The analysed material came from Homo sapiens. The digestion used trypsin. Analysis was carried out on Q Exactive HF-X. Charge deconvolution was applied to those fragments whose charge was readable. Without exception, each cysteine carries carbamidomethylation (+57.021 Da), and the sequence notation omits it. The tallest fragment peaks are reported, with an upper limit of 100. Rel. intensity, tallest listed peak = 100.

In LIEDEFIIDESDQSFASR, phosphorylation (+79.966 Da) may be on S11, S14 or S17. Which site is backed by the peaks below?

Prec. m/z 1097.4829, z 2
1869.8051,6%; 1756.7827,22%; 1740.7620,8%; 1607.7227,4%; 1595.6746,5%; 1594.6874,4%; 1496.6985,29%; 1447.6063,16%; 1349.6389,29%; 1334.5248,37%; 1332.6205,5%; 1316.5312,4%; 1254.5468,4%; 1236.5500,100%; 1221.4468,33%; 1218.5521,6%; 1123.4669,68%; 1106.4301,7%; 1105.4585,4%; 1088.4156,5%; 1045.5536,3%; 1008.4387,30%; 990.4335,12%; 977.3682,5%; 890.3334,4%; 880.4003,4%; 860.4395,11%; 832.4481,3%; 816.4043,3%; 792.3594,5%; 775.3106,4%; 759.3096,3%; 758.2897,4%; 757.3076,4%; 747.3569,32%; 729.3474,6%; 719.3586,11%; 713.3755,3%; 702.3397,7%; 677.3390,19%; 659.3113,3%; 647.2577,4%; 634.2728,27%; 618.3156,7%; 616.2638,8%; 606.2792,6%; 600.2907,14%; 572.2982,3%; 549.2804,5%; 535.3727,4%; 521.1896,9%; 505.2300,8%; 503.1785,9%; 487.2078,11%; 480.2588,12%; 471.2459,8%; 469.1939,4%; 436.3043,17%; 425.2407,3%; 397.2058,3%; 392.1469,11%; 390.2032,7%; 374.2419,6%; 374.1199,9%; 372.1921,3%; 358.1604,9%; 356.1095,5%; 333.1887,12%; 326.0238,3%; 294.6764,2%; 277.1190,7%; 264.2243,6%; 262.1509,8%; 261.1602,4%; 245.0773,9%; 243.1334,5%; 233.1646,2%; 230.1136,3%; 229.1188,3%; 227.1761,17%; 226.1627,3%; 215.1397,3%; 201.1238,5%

Checked against y5 at 647.2577, y6 at 775.3106 and y7 at 890.3334: S14 fits, no fit for S11. The site that agrees with y2 at 262.1509, y3 at 333.1887 and y4 at 480.2588 is S14 and not S17. The site of modification is S14; the peptide is LIEDEFIIDESDQS[Phospho]FASR.

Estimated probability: 0.99
Peak annotations: {"1236.5500": "y11-98", "1123.4669": "y10-98", "1334.5248": "y11", "1221.4468": "y10", "747.3569": "b6", "1008.4387": "y9-98", "1496.6985": "y13-98", "1349.6389": "y12-98", "677.3390": "y6-98", "227.1761": "b2", "1447.6063": "y12", "600.2907": "b5", "333.1887": "y3", "480.2588": "y4", "860.4395": "b7", "392.1469": "internal-DEF", "719.3586": "a6", "487.2078": "internal-IEDE", "358.1604": "internal-IED", "245.0773": "internal-ED", "374.1199": "internal-EDE", "521.1896": "internal-EDEF", "471.2459": "b4", "1740.7620": "y15-98", "505.2300": "internal-DEFI", "262.1509": "y2", "1106.4301": "y9", "390.2032": "internal-EFI", "277.1190": "internal-EF", "374.2419": "internal-FII", "729.3474": "b6-18", "1869.8051": "y16-98", "243.1334": "internal-IE", "201.1238": "internal-ID-28", "1088.4156": "y9-18", "356.1095": "internal-EDE-18", "792.3594": "y7-98", "977.3682": "y8", "549.2804": "y5-98", "1316.5312": "y11-18", "758.2897": "y6-17", "1594.6874": "y13", "647.2577": "y5", "775.3106": "y6", "261.1602": "internal-FI", "890.3334": "y7", "757.3076": "y6-18", "229.1188": "internal-ID", "215.1397": "internal-IE-28", "372.1921": "internal-EFI-18", "832.4481": "a7", "233.1646": "internal-FI-28"}